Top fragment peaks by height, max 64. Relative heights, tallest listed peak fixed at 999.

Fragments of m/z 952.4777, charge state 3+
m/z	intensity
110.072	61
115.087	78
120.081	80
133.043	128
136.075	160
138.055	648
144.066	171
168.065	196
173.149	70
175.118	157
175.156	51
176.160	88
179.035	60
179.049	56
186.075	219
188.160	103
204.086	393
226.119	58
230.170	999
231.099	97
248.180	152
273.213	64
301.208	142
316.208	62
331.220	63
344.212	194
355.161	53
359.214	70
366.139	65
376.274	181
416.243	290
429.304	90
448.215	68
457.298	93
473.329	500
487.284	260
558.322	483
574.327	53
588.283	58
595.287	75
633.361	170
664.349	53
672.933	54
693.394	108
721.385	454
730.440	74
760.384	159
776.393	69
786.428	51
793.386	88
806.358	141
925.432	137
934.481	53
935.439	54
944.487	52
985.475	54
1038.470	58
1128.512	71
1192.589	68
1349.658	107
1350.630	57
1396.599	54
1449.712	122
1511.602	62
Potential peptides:
- [TMT6plex]-ADFTEC[Carbamidomethyl]C[Carbamidomethyl]PADDK[TMT6plex]AGC[Carbamidomethyl]LIPK[TMT6plex]	fairly confident, 90%
Elemental formula: C114[13C]12H202N27[15N]3O38S3; Monoisotopic mass: 2854.4272 Da; Intensity explained: 27%; Protein's organism: Equus caballus; Neutral mass: 2854.411 Da; Residues whose order the peaks leave open: D2-T4, C6-D10, K12-I17
Peak labels:
y1 +K[TMT6plex] 376.274
y2 +P 473.329
y8²⁺ 672.933
y9²⁺ +D 730.440
b1 +[TMT6plex]-A 301.208
b4 +DFT 664.349
b5 +E 793.386
b10 1396.599
b11 +D 1511.602
a1 273.213
F immonium 120.081
C(cam) immonium 133.043
cleaved tag 230.170

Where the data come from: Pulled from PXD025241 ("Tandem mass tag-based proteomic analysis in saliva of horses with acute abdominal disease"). The specimen is from Equus caballus. Sample details: material: saliva; mixed conditions: acute abdominal disease and healthy horses with pooled internal standard. Proteins were cut into peptides with trypsin. The mass spectrometer was Q Exactive Plus.